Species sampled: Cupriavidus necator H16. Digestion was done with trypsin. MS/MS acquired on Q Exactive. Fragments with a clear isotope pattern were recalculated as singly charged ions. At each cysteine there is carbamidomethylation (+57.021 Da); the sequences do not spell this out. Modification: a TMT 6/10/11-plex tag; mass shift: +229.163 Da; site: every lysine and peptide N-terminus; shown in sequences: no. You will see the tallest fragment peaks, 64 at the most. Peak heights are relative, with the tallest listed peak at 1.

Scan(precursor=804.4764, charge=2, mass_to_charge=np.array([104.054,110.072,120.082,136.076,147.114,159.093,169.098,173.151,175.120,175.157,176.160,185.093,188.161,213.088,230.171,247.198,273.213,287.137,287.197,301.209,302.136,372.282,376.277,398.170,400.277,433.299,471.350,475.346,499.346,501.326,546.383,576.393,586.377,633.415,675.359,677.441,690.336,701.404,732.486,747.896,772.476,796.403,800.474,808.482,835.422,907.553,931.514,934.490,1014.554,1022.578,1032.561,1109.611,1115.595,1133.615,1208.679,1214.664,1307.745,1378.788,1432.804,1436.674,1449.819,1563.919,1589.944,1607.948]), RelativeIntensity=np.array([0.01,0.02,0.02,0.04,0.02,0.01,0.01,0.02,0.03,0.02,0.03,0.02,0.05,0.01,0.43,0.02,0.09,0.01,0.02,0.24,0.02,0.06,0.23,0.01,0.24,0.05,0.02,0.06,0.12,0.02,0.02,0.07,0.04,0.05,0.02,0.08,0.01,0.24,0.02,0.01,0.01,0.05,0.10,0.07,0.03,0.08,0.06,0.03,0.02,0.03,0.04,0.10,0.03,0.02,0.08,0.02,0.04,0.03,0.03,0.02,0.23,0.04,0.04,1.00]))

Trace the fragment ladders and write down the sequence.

A neutral mass of 1606.938 Da follows from the precursor at m/z 804.4764 with charge 2+.

y series (read from the C-terminus; start 19.018, water plus a proton):
y1 376.277: +357.259 = K(+229.16)
y2 475.346: +99.069 = V
y3 576.393: +101.047 = T
y4 677.441: +101.048 = T
y5 808.482: +131.041 = M
y6 907.553: +99.071 = V
y7 1022.578: +115.025 = D
y8 1109.611: +87.033 = S
y9 1208.679: +99.068 = V
y10 1307.745: +99.066 = V
The whole peptide (MH+) lies 300.20 above the last y ion, matching A with the terminal +229.16

From a start of one proton (1.007), the b ions read from the N-terminal end:
b1 301.209: +300.202 = A with the terminal +229.16
b2 400.277: +99.068 = V
b3 499.346: +99.069 = V
b4 586.377: +87.031 = S
b5 701.404: +115.027 = D
b6 800.474: +99.070 = V
b7 931.514: +131.040 = M
b8 1032.561: +101.047 = T
b9 1133.615: +101.054 = T
Last b ion to MH+ minus water: 456.32 = maybe K(+229.16) + V; order not shown

We match the spectrum to AVVSDVMTTVK, calculated mass 1606.937 Da.

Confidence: almost certain, 99%
Interpreted peaks:
- 104.054: Imm-M
- 230.171: whole tag
- 273.213: a1
- 301.209: b1
- 302.136: VSD internal
- 372.282: a2
- 376.277: y1
- 400.277: b2
- 471.350: a3
- 475.346: y2
- 499.346: b3
- 576.393: y3
- 586.377: b4
- 677.441: y4
- 701.404: b5
- 772.476: a6
- 800.474: b6
- 808.482: y5
- 907.553: y6
- 931.514: b7
- 1014.554: b8-H2O
- 1022.578: y7
- 1032.561: b8
- 1109.611: y8
- 1115.595: b9-H2O
- 1133.615: b9
- 1208.679: y9
- 1214.664: b10-H2O
- 1307.745: y10
- 1607.948: prec